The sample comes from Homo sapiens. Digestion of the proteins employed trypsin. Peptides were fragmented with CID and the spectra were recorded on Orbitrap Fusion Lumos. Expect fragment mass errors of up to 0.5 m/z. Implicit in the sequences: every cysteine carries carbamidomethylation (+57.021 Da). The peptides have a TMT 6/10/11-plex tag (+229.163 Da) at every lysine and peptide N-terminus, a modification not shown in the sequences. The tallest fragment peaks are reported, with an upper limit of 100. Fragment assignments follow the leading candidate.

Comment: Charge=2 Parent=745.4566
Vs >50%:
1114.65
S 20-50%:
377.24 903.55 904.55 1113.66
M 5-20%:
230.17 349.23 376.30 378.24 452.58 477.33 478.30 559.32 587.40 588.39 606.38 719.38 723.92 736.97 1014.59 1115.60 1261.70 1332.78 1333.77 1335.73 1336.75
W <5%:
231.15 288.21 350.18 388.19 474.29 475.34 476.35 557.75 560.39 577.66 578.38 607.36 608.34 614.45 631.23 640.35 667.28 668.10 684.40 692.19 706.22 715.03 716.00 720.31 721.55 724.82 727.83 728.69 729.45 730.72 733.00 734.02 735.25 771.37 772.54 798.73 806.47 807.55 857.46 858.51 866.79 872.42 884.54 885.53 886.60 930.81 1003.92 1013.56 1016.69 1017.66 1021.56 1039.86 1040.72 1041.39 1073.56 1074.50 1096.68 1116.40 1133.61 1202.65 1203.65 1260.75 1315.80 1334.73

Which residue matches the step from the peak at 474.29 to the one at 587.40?
For a gap of 113.11, the match is leucine or isoleucine (L/I), with residue mass 113.08.

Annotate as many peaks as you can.
376.30	y1
477.33	y2
606.38	y3
719.38	y4
806.47	y5
903.55	y6
452.58	y6²⁺
1113.66	y8
377.24	b1
474.29	b2
587.40	b3
1013.56	b7
1114.65	b8
885.53	y6-H2O
349.23	a1
559.32	a3
378.24	b1 13C
720.31	y4 13C
1115.60	b8 13C

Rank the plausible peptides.
FPLPSIETK (99%)

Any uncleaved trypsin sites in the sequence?
None were missed.

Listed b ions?
b1, b2, b3, b7 and b8.